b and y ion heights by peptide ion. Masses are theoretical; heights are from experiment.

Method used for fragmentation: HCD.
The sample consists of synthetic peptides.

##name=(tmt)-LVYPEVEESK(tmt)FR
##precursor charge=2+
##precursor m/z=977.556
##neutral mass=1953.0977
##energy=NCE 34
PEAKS
(175.119, 13) "y1+"
(322.187, 4) "y2+"
(343.254, 92) "b1+"
(442.323, 100) "b2+"
(605.386, 71) "b3+"
(675.367, 14) "y9++"
(756.898, 15) "y10++"
(766.477, 18) "y4+"
(806.433, 7) "y11++"
(816.966, 9) "b10++"
(831.481, 8) "b5+"
(890.500, 7) "b11++"
(895.520, 10) "y5+"
(930.550, 3) "b6+"
(1024.562, 5) "y6+"
(1059.592, 3) "b7+"
(1123.631, 9) "y7+"
(1188.635, 3) "b8+"
(1252.673, 4) "y8+"
(1349.726, 50) "y9+"
(1512.790, 19) "y10+"
(1611.858, 9) "y11+"
$$$$

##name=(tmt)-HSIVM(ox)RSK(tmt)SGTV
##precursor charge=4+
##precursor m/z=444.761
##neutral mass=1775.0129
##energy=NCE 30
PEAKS
(118.086, 12) "y1+"
(184.118, 14) "b1++"
(219.134, 5) "y2+"
(227.634, 19) "b2++"
(284.176, 10) "b3++"
(333.710, 6) "b4++"
(367.229, 46) "b1+"
(404.242, 7) "y6++"
(454.261, 49) "b2+"
(482.293, 9) "y7++"
(519.969, 19) "b10+++"
(553.652, 35) "b11+++"
(555.811, 42) "y8++"
(567.345, 16) "b3+"
(605.345, 100) "y9++"
(661.887, 12) "y10++"
(705.403, 9) "y11++"
$$$$

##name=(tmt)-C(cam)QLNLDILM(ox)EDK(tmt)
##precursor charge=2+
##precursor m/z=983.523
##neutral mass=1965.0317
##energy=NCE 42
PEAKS
(376.276, 100) "y1+"
(390.201, 58) "b1+"
(491.303, 20) "y2+"
(518.259, 57) "b2+"
(620.345, 11) "y3+"
(631.344, 28) "b3+"
(745.386, 41) "b4+"
(858.471, 16) "b5+"
(973.497, 72) "b6+"
(1086.582, 11) "b7+"
(1199.666, 7) "b8+"
$$$$